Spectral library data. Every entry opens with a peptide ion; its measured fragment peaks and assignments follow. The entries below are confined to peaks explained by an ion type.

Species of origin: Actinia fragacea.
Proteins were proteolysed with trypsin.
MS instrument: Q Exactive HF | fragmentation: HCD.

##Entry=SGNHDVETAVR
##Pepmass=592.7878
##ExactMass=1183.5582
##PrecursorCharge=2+
  [789.411,100.00] [y7]
  [110.072,83.48] [Imm-H]
  [674.384,71.44] [y6]
  [584.273,65.91] [parent-NH3 2+]
  [463.739,62.28] [y8 2+]
  [175.119,47.38] [y1]
  [575.314,40.52] [y5]
  [511.190,30.01] [b5]
  [368.169,28.41] [a4]
  [446.272,27.28] [y4]
  [583.784,23.10] [parent-H2O 2+]
  [926.470,19.16] [y8]
  [396.162,17.35] [b4]
  [520.758,14.42] [y9 2+]
  [549.268,13.67] [y10 2+]
  [253.094,12.56] [int HD]
  [512.247,11.29] [y9-NH3 2+]
  [739.303,11.28] [b7]
  [252.109,10.61] [int NH]
  [610.255,9.66] [b6]
  [257.160,9.23] [y2-NH3]
  [494.163,9.05] [b5-NH3]
  [540.757,8.55] [y10-NH3 2+]
  [158.093,7.15] [y1-NH3]
  [145.061,6.94] [b2]
  [345.225,6.65] [y3]
  [893.372,6.15] [b9-H2O]
  [102.056,6.05] [Imm-E]
Reliability: 99%

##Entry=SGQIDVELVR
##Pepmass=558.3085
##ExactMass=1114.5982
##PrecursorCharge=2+
  [730.409,100.00] [y6]
  [101.072,63.32] [Imm-Q]
  [843.493,62.51] [y7]
  [273.120,46.61] [b3]
  [615.383,44.88] [y5]
  [175.119,42.84] [y1]
  [145.061,28.84] [b2]
  [516.315,27.56] [y4]
  [477.275,16.93] [y8-H2O 2+]
  [387.271,15.64] [y3]
  [158.093,14.82] [y1-NH3]
  [102.056,13.38] [Imm-E]
  [117.066,8.74] [a2]
  [245.125,8.71] [a3]
  [274.188,7.20] [y2]
  [954.527,7.07] [y8-NH3]
  [344.145,4.54] [int DVE]
Reliability: 99%

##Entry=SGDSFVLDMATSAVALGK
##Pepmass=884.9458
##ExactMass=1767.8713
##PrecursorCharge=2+
  [1176.628,100.00] [y12]
  [1063.544,80.76] [y11]
  [388.256,50.83] [y4]
  [476.178,50.44] [b5-H2O]
  [494.188,41.28] [b5]
  [204.135,39.97] [y2]
  [1275.696,38.38] [y13]
  [817.477,36.45] [y9]
  [948.517,34.81] [y10]
  [235.108,31.98] [int SF]
  [746.440,31.64] [y8]
  [593.256,30.96] [b6]
  [260.088,30.00] [b3]
  [347.120,25.85] [b4]
  [575.246,25.83] [b6-H2O]
  [329.110,21.52] [b4-H2O]
  [317.218,19.98] [y3]
  [466.193,19.86] [a5]
  [334.176,18.01] [int SFV]
  [487.324,17.97] [y5]
  [645.393,17.76] [y7]
  [120.081,17.44] [Imm-F]
  [565.262,16.85] [a6]
  [558.361,12.48] [y6]
  [145.061,12.12] [b2]
  [207.113,11.33] [int SF-CO]
  [129.103,9.08] [y1-H2O]
  [1422.763,8.17] [y14]
  [219.149,7.96] [int FV-CO]
  [147.113,7.59] [y1]
  [316.167,7.43] [int SFV-H2O]
  [706.343,7.37] [b7]
  [688.330,7.31] [b7-H2O]
  [247.144,7.29] [int FV]
  [821.370,6.92] [b8]
  [203.066,6.65] [int DS]
  [332.125,6.57] [int DSF-H2O]
  [186.124,6.49] [y2-H2O]
  [350.134,5.51] [int DSF]
Reliability: 99%

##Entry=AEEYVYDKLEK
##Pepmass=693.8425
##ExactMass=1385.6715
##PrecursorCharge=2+
  [201.087,100.00] [b2]
  [129.103,65.48] [y1-H2O]
  [173.092,62.60] [a2]
  [795.425,60.11] [y6]
  [147.113,49.49] [y1]
  [894.495,43.82] [y7]
  [330.130,42.58] [b3]
  [1057.557,32.45] [y8]
  [102.056,24.33] [Imm-E]
  [136.076,23.01] [Imm-Y]
  [130.087,21.09] [y1-NH3]
  [1186.604,20.74] [y9]
  [632.362,15.37] [y5]
  [265.119,14.29] [int EY-CO]
  [517.336,13.49] [y4]
  [293.114,13.22] [int EY]
  [584.800,13.17] [y9-H2O 2+]
  [493.193,12.11] [b4]
  [258.145,9.45] [y2-H2O]
  [649.319,9.45] [y10-H2O 2+]
  [276.155,8.53] [y2]
  [389.240,8.40] [y3]
  [593.806,7.51] [y9 2+]
Reliability: 99%

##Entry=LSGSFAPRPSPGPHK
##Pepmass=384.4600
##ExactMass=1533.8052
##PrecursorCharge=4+
  [120.081,100.00] [Imm-F]
  [129.103,49.73] [y1-H2O]
  [486.773,48.00] [y9 2+]
  [522.291,43.46] [y10 2+]
  [147.113,40.26] [y1]
  [110.072,30.88] [Imm-H]
  [595.825,28.17] [y11 2+]
  [173.129,24.10] [a2]
  [130.087,22.19] [y1-NH3]
  [201.124,15.93] [b2]
  [639.342,13.31] [y12 2+]
  [667.851,11.96] [y13 2+]
  [535.299,10.01] [y5]
  [592.320,8.91] [int PRPSPG]
  [477.768,8.81] [y9-H2O 2+]
  [438.248,8.58] [y4]
  [232.093,6.84] [int SGS]
  [719.386,5.73] [y7]
  [258.145,5.73] [b3]
  [381.227,5.52] [y3]
Reliability: 99%